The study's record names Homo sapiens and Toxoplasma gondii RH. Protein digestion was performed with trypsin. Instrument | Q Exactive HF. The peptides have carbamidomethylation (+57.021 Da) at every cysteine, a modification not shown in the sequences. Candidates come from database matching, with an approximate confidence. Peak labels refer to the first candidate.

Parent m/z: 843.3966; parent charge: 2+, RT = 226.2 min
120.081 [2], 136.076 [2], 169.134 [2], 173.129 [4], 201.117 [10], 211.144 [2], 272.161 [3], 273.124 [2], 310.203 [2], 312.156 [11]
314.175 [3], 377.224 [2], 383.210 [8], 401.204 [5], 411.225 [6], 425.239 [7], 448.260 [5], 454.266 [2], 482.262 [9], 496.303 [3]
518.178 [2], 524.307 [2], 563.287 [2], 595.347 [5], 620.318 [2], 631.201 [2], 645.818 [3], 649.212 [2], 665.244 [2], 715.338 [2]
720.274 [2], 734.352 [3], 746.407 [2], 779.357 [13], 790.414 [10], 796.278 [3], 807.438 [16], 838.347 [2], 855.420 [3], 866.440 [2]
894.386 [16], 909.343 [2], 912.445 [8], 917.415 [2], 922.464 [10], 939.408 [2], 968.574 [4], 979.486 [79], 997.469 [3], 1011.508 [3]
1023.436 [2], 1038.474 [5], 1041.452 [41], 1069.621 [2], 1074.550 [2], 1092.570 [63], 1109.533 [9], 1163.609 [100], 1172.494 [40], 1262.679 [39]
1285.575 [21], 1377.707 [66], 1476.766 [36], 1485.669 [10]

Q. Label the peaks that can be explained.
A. 377.224 y3 +MVK, 448.260 y4 +A, 563.287 y5 +D, 779.357 y7 +SE, 894.386 y8 +D, 1041.452 y9 +F, 1172.494 y10 +M, 1285.575 y11 +L, 1485.669 y13 +AE, 272.161 b3 +SLA, 401.204 b4 +E, 1023.436 y9-H2O, 173.129 a2, 120.081 Imm-F

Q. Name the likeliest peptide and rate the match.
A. SLAELMFDSEDAMVK, very high

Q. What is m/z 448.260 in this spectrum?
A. It is y4 at m/z 448.260: the last 4 residues (AMVK), charge 1+.